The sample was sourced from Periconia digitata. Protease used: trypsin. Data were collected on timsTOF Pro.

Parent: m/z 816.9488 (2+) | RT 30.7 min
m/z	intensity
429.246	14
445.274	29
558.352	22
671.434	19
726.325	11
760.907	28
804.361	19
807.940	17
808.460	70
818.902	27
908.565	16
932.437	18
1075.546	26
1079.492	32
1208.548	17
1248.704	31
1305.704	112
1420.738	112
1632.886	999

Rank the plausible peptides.
IVDGPDEVHLLQLGK [very high, 99%]

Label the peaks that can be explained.
mz,ion
445.274,y4
558.352,y5
671.434,y6
726.325,b7
807.940,p-H2O^2
1075.546,b10
1248.704,y11
1305.704,y12
1420.738,y13
1632.886,p